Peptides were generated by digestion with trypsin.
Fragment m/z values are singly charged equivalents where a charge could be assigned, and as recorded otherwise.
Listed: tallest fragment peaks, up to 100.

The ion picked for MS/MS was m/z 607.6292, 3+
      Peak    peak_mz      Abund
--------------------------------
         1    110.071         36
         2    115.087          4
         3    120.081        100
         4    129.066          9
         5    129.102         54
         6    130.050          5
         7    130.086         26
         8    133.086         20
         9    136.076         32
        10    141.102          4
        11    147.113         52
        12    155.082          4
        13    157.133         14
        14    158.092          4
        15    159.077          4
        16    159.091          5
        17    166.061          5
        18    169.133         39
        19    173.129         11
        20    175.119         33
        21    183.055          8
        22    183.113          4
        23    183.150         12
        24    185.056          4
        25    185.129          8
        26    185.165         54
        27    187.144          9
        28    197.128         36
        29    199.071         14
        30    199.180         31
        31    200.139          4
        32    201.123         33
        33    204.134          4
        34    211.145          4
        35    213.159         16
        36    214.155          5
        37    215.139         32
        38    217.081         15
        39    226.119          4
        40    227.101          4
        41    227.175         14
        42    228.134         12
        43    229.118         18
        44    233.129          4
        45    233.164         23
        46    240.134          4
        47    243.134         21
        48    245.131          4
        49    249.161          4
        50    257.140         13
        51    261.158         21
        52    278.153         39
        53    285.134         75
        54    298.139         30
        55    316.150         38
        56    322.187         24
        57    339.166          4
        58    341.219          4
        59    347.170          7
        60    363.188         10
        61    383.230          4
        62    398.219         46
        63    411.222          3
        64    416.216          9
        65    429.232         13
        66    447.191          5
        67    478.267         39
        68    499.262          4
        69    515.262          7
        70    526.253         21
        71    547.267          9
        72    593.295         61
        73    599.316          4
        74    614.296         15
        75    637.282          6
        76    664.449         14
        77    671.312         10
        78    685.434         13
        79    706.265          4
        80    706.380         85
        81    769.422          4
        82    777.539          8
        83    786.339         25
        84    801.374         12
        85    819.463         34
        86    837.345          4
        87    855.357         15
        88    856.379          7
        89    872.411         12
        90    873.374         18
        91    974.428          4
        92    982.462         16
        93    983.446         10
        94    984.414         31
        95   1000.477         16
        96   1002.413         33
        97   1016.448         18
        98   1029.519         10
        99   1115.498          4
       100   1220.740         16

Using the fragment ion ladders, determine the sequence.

Precursor: m/z 607.6292; charge: 3+; neutral mass: 1819.866 Da.

Here is the y series, read from the C-terminus and starting from water plus a proton (19.018):
y1 147.113: +128.095 = K
y2 278.153: +131.040 = M
y4 478.267: +200.114 = a gap that could be L/I + S, or T + V
y5 593.295: +115.028 = D
y6 706.380: +113.085 = L/I
y7 819.463: +113.083 = L/I
Delta (MH+ - last y): 1001.41 = residues not identified by this step

b ions in order from the N-terminus, measured from a proton (1.007):
b2 285.134: +284.127 = a gap that could be F + H
b3 398.219: +113.085 = L/I
b4 499.262: +101.043 = T
b5 614.296: +115.034 = D
b6 671.312: +57.016 = G
b7 786.339: +115.027 = D
b8 873.374: +87.035 = S
b9 1002.413: +129.039 = E
b10 1115.498: +113.085 = L/I

These steps get as far as <284.127>LTDGDSELLD<200.114>MK, leaving the gaps open. Read L as L or I.

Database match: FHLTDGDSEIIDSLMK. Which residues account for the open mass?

The gap of 284.127 is FH, calculated 284.127.
The gap of 200.114 is SL, calculated 200.116.
Whole peptide: calculated 1819.866 Da, measured 1819.866.

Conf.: very strong
Assignments:
  110.071 immonium H
  120.081 immonium F
  129.102 y1-H2O+
  130.086 y1-NH3+
  147.113 y1+
  173.129 internal-SL-CO
  183.113 internal-SL-H2O
  187.144 internal-LT-CO
  197.128 internal-LT-H2O
  199.071 internal-TD-H2O
  199.180 internal-II-CO
  201.123 internal-SL
  215.139 internal-LT
  217.081 internal-TD
  227.175 internal-II
  229.118 internal-ID
  243.134 internal-EI
  245.131 internal-LM
  257.140 a2+
  278.153 y2+
  285.134 b2+
  298.139 internal-IDS-H2O
  316.150 internal-IDS
  398.219 b3+
  429.232 internal-IIDS
  447.191 internal-DSLM
  478.267 y4+
  499.262 b4+
  593.295 y5+
  614.296 b5+
  671.312 b6+
  706.380 y6+
  786.339 b7+
  819.463 y7+
  855.357 b8-H2O+
  873.374 b8+
  984.414 b9-H2O+
  1002.413 b9+
  1115.498 b10+